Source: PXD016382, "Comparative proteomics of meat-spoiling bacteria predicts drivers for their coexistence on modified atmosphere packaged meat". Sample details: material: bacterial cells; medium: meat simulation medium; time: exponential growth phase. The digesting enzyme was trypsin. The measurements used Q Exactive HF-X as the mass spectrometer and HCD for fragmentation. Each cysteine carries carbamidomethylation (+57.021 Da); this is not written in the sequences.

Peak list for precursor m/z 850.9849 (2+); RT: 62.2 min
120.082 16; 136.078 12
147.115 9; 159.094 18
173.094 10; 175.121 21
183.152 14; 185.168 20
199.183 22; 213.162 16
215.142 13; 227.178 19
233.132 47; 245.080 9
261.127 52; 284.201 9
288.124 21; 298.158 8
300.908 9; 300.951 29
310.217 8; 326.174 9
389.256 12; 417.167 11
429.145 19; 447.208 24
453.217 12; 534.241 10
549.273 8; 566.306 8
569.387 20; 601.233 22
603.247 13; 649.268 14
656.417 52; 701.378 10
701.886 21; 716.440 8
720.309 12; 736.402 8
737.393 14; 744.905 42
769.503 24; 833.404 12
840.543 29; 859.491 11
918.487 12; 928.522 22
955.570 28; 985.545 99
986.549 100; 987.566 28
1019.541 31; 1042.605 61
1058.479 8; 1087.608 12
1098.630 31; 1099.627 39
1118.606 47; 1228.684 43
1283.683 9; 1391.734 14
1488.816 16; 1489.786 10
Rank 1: VLPYWSDAISPALLR
ID confidence: very high
Mods: none
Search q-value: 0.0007
Protein match: 2,3-bisphosphoglycerate-dependent phosphoglycerate mutase (gpmA, A0A1D2LKI9)
Position in protein: 158-172
Species: Brochothrix thermosphacta
Identified fragments: y(10) at 1042.605; y(6) at 656.417; y(11) at 1228.684; y(13)++ at 744.905; y(8) at 840.543; y(9) at 955.570; y(7) at 769.503; int(PYW) at 447.208; y(1) at 175.121; y(5) at 569.387; a(2) at 185.168; Imm-W at 159.094; b(2) at 213.162; y(13) at 1488.816; int(PYWSD) at 649.268; Imm-Y at 136.078; int(PYWSDA) at 720.309; int(PYWS) at 534.241; b(3) at 310.217